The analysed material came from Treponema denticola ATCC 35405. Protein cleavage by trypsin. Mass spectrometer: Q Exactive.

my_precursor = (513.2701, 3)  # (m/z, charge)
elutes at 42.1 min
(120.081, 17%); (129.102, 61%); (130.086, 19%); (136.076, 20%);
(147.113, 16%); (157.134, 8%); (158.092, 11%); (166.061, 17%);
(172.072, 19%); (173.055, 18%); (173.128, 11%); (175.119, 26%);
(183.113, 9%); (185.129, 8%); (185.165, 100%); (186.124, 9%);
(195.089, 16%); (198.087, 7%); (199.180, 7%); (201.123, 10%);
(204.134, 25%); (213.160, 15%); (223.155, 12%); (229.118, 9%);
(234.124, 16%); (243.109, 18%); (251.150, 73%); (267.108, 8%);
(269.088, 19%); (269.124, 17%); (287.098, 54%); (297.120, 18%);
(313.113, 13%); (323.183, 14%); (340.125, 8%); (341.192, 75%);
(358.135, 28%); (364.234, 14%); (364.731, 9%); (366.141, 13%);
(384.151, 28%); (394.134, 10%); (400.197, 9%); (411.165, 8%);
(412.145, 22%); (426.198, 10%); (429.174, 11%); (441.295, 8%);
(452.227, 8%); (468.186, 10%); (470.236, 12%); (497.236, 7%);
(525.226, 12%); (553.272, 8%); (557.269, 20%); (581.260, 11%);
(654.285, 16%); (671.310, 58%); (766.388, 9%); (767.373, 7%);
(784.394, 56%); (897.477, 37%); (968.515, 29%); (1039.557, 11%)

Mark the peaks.
y1-H2O+ at 129.10; y1-NH3+ at 130.09; y1+ at 147.11; int(AL-CO) at 157.13; int(GN) at 172.07; int(DG) at 173.06; int(AL) at 185.13; a2+ at 185.17; y2-H2O+ at 186.12; int(HG) at 195.09; int(LD-CO) at 201.12; y2+ at 204.13; b2+ at 213.16; int(LD) at 229.12; int(GNA) at 243.11; int(EH) at 267.11; int(DGN) at 287.10; y3-H2O+ at 323.18; y3+ at 341.19; int(DGNA) at 358.14; int(SEHG) at 411.17; y4-H2O+ at 452.23; int(NSEH) at 468.19; y4+ at 470.24; y5+ at 557.27; y6-NH3+ at 654.29; y6+ at 671.31; y7-H2O+ at 766.39; y7-NH3+ at 767.37; y7+ at 784.39; y8+ at 897.48; y9+ at 968.52; y10+ at 1039.56

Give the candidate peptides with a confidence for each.
VLDGNAALLNSEHGK
Posterior probability: 99%

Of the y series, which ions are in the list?
y1, y2, y3, y4, y5, y6, y7, y8, y9 and y10.

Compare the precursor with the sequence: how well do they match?
From the calculated m/z, 513.2705, an error of -0.7 ppm follows.